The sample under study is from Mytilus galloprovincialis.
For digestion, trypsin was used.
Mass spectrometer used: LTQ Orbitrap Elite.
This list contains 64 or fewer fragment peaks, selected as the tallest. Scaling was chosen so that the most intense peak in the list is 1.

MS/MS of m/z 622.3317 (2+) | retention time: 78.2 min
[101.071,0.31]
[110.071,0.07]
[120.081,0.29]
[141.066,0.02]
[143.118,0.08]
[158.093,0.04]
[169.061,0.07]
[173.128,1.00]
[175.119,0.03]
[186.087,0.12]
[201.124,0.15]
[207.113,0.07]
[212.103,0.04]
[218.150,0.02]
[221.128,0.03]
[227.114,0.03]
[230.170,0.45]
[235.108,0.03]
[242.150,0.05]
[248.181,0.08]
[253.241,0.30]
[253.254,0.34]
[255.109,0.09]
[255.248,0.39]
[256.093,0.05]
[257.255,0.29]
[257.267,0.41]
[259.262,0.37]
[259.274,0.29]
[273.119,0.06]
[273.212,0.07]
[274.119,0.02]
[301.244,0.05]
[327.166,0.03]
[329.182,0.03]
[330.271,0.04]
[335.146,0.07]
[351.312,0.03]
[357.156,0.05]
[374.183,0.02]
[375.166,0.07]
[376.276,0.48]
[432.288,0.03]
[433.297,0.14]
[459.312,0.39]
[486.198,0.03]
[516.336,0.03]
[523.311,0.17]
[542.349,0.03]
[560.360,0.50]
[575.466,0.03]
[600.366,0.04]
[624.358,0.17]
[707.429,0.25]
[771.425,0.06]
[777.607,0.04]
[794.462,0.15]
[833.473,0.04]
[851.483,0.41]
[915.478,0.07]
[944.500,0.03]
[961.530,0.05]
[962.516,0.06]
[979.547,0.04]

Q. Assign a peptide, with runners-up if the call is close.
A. SLQGSFTM(ox)K(tmt)
Confidence: very high

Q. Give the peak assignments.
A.
- a2, 173.128
- y3-CH4SO, 560.360
- y1, 376.276
- tag ion, 230.170
- y6-CH4SO, 851.483
- y2-CH4SO, 459.312
- imm(Q), 101.071
- imm(F), 120.081
- y4-CH4SO, 707.429
- y2, 523.311
- y3, 624.358
- y5-CH4SO, 794.462
- b2, 201.124
- internal QGS-H2O, 255.109
- y6, 915.478
- internal QGS, 273.119
- y4, 771.425
- b3, 329.182

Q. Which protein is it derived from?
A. Vitellinogen open beta-sheet domain-containing protein (MGAL_10B011716, A0A8B6HL13), residues 1428 to 1436; number of other genes with the same peptide: 1.

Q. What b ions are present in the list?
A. b2 and b3.

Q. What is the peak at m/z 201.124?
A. The signal at m/z 201.124 is annotated b2: the first 2 residues (SL), charge 1+.